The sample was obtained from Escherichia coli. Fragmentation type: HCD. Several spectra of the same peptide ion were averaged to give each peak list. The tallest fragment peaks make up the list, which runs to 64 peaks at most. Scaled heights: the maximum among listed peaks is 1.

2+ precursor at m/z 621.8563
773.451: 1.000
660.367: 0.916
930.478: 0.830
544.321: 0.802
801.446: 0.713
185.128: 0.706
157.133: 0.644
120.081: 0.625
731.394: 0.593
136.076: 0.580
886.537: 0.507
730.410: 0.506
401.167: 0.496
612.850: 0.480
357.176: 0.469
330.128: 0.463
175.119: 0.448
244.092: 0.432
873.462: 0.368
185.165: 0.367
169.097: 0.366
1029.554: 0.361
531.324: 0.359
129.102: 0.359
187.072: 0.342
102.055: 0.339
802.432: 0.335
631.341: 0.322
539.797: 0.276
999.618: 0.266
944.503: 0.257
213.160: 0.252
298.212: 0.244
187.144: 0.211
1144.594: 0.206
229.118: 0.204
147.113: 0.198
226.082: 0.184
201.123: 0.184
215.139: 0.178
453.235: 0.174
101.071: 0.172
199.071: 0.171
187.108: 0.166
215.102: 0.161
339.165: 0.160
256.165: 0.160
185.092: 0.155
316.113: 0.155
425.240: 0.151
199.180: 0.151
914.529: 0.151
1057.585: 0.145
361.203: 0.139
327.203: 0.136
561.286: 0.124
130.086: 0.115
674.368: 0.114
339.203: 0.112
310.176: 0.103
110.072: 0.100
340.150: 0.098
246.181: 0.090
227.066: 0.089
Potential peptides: {"QDLLIESGIVR": "99%"}
Calculated mass: 1241.6980 Da; Matched intensity: 29%; Species: Escherichia coli
Explained peaks: 175.119 is y1 +R | 531.324 is y5 | 660.367 is y6 +E | 773.451 is y7 +I | 886.537 is y8 +L | 999.618 is y9 +L | 244.092 is b2 +QD | 357.176 is b3 +L | 226.082 is b2-H2O | 227.066 is b2-NH3 | 339.165 is b3-H2O | 340.150 is b3-NH3 | 453.235 is b4-NH3 | 101.071 is a1 | 612.850 is precursor-H2O++ | 102.055 is imm. E